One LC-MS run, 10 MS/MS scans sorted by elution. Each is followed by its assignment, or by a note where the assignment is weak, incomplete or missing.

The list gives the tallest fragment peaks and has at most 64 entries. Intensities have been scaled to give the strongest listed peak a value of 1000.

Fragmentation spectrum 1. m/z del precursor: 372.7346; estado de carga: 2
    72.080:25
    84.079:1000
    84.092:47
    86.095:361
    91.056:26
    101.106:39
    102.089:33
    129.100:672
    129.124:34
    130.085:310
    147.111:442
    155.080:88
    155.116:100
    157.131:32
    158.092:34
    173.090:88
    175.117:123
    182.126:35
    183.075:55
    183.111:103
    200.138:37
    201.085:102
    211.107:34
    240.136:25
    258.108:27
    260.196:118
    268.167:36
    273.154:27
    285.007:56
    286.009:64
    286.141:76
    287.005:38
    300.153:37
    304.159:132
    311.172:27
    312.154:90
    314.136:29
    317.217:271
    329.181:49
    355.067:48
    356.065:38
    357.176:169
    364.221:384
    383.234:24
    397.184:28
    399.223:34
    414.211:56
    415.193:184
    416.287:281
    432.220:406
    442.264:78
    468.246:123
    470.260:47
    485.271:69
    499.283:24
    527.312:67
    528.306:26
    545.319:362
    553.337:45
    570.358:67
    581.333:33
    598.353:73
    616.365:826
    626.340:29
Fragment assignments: 147.111 (y1); 260.196 (y2); 317.217 (y3); 416.287 (y4); 545.319 (y5); 616.365 (y6); 200.138 (b2); 329.181 (b3); 485.271 (b5); 598.353 (b6); 129.100 (y1-H2O); 130.085 (y1-NH3); 527.312 (y5-H2O); 528.306 (y5-NH3); 182.126 (b2-H2O); 183.111 (b2-NH3); 311.172 (b3-H2O); 312.154 (b3-NH3); 468.246 (b5-NH3); 581.333 (b6-NH3); 101.106 (a1); 570.358 (a6); 364.221 (precursor-NH3 2+); 173.090 (internal AE-CO); 183.075 (internal AE-H2O); 201.085 (internal AE); 286.141 (internal EVG); 300.153 (internal AEV); 357.176 (internal AEVG); 399.223 (internal EVGL); 72.080 (Imm-V); 84.079 (Imm-K-NH3); 86.095 (Imm-L/I)
Peptide: KAEVGLK (confidence 95%)
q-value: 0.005

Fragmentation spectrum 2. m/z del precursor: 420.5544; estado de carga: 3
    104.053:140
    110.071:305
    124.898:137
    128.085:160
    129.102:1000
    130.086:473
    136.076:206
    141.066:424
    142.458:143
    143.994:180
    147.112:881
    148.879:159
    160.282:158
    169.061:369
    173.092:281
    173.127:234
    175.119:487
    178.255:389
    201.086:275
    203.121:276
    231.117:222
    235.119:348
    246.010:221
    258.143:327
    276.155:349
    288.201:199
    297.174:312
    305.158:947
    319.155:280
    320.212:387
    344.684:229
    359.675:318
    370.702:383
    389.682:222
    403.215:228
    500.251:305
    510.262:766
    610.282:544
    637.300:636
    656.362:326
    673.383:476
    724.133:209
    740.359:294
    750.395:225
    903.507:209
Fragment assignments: 147.112 (y1); 276.155 (y2); 510.262 (y4); 500.251 (b4); 637.300 (b5); 319.155 (b5 2+); 750.395 (b6); 129.102 (y1-H2O); 130.086 (y1-NH3); 258.143 (y2-H2O); 110.071 (Imm-H)
Peptide: LRDDHLPHEK (confidence 90%)
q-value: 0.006

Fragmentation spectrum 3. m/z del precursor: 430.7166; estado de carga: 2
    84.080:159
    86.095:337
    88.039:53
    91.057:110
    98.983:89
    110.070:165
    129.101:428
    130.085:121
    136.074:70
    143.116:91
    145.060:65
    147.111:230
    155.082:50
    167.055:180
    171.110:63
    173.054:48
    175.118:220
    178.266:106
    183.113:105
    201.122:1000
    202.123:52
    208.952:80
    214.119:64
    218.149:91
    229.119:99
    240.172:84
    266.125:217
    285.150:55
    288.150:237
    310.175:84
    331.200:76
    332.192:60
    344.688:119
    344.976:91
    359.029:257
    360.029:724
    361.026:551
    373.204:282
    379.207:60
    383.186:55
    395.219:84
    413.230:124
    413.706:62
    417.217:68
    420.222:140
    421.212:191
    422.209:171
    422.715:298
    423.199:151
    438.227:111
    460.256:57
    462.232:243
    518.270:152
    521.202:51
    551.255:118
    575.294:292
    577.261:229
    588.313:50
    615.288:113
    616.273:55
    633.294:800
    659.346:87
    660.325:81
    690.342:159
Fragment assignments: 147.111 (y1); 310.175 (y2); 438.227 (y3); 575.294 (y4); 288.150 (y4 2+); 344.688 (y5 2+); 373.204 (y6 2+); 173.054 (b2); 423.199 (b4); 551.255 (b5); 129.101 (y1-H2O); 130.085 (y1-NH3); 420.222 (y3-H2O); 421.212 (y3-NH3); 88.039 (a1); 145.060 (a2); 422.209 (precursor-NH3 2+); 379.207 (internal LHQ); 84.080 (Imm-K-NH3); 86.095 (Imm-L/I); 110.070 (Imm-H); 136.074 (Imm-Y)
Peptide: DGLHQYK (confidence 95%)
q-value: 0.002

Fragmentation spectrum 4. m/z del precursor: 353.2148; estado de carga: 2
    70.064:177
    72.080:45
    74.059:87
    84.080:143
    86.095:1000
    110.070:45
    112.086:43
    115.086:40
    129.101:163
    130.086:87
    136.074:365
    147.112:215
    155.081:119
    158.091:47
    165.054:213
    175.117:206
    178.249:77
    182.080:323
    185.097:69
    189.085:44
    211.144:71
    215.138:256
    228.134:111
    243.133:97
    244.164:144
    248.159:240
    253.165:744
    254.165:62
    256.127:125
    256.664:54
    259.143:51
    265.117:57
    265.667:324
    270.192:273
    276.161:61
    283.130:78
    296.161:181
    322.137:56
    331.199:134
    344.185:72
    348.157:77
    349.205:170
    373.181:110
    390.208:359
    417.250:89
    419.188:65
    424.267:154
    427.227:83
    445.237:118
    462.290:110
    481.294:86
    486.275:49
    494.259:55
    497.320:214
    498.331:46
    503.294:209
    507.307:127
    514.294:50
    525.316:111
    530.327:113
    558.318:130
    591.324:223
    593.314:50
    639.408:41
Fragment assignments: none made
Peptide: no reliable match

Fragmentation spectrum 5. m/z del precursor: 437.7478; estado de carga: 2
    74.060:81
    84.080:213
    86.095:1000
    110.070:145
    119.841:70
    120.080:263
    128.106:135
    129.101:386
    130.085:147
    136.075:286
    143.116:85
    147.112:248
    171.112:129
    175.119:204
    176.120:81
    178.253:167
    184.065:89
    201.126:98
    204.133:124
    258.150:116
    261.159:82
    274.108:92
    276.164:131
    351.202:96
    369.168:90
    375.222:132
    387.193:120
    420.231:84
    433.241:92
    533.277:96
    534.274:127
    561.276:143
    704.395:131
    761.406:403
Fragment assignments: 147.112 (y1); 375.222 (y3); 704.395 (y6); 761.406 (y7); 171.112 (b2); 387.193 (b4); 129.101 (y1-H2O); 130.085 (y1-NH3); 143.116 (a2); 74.060 (Imm-T); 84.080 (Imm-K-NH3); 86.095 (Imm-L/I)
Peptide: IGDTIVEK (confidence 80%)

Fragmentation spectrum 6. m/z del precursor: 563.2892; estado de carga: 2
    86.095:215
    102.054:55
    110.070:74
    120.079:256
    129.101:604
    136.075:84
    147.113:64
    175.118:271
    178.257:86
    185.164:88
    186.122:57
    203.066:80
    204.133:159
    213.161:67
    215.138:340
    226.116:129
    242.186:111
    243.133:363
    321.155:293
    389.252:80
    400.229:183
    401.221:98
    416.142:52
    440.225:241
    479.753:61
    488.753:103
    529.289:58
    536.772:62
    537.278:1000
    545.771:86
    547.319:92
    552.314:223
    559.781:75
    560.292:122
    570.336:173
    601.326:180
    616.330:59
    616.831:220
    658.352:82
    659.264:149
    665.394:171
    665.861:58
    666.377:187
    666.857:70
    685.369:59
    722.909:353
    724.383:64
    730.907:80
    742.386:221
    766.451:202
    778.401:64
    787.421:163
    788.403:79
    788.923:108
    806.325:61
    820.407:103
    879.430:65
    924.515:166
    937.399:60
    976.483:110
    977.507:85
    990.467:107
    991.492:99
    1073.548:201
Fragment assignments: none made
Peptide: unassigned

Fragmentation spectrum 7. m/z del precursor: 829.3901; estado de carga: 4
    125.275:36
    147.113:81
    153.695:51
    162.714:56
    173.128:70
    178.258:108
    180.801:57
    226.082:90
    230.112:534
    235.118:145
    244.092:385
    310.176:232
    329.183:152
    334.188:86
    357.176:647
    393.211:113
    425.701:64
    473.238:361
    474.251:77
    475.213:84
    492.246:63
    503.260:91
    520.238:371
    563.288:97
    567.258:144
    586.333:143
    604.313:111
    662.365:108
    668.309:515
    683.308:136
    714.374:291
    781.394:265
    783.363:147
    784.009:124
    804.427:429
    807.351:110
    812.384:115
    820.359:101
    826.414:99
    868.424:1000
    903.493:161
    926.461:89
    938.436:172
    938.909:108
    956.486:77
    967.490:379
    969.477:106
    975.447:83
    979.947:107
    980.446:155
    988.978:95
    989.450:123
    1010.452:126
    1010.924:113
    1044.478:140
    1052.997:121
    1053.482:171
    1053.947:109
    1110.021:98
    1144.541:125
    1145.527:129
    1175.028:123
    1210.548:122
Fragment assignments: 147.113 (y1); 393.211 (y3); 567.258 (y4); 668.309 (y5); 781.394 (y6); 868.424 (y7); 967.490 (y8); 230.112 (b2); 329.183 (b3); 563.288 (b5); 662.365 (b6); 926.461 (b8); 1144.541 (b10); 938.436 (b16 2+); 988.978 (b17 2+); 1052.997 (b18 2+); 1110.021 (b19 2+); 783.363 (b20 3+); 604.313 (y5-CH4SO); 804.427 (y7-CH4SO); 903.493 (y8-CH4SO); 979.947 (b17-H2O 2+); 980.446 (b17-NH3 2+); 1044.478 (b18-NH3 2+); 226.082 (internal NE-H2O); 235.118 (internal PH); 244.092 (internal NE); 334.188 (internal VPH)
Peptide: TQVPHVYTMSPTKEEM[+15.9949]TQNEVSITC[+71.0371]M[+15.9949]VK (confidence 85%); else TQVPHVYTM[+15.9949]SPTKEEMTQNEVSITC[+71.0371]M[+15.9949]VK (confidence 5%)
The peaks do not settle the modification site.

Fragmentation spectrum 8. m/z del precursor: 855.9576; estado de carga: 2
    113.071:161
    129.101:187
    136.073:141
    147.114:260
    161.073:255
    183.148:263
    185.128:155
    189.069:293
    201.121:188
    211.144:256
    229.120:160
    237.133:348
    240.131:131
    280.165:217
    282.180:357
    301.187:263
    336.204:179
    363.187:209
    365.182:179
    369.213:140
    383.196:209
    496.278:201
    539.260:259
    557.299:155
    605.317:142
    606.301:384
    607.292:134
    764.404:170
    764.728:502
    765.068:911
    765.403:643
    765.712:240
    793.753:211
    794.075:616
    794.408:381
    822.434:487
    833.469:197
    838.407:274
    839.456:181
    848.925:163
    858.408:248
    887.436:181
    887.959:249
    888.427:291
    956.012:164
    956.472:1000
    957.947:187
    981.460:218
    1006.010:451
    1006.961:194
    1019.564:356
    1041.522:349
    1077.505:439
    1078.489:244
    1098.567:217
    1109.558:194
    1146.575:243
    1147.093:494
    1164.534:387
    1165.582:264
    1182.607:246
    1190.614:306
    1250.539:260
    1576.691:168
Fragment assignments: none made
Peptide: no confident match

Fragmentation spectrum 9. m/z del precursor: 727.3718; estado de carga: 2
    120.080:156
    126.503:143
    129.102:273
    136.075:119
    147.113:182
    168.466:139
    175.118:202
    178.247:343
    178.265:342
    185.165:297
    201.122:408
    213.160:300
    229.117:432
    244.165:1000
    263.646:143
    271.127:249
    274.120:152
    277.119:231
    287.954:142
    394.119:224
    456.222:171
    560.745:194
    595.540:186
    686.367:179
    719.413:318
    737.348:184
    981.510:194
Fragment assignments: none made
Peptide: unknown

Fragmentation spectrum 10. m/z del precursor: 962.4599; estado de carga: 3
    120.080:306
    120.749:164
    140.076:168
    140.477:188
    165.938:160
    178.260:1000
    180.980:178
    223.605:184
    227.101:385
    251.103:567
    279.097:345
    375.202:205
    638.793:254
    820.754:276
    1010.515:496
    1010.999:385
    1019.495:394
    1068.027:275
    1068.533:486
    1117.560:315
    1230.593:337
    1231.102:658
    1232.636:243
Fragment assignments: none made
Peptide: unassigned

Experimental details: Experimental condition: organism: Saccharomyces cerevisiae. The peptides result from digestion with trypsin. Fragmentation by HCD.